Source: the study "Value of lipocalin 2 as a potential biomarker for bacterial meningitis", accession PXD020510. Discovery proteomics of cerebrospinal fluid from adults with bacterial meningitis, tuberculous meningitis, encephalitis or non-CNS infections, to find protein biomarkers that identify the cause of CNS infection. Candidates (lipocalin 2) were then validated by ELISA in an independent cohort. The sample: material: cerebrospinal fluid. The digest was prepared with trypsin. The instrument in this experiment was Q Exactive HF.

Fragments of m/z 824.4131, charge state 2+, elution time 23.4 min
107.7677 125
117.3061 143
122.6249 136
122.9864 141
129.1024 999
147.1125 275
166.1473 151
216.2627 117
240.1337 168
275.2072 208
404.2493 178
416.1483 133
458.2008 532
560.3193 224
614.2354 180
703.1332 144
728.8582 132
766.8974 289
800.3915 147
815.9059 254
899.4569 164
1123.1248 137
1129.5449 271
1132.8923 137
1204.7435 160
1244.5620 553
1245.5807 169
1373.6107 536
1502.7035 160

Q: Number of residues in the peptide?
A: It has 14 residues.

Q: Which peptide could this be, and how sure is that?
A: DRADQTVLTEDEKK, near certain

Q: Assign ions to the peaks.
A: y1 (147.1125), y2 (275.2072), y3 (404.2493), y13++ (766.8974), b4 (458.2008), b8 (899.4569), b10 (1129.5449), b11 (1244.5620), b12 (1373.6107), y1-H2O (129.1024)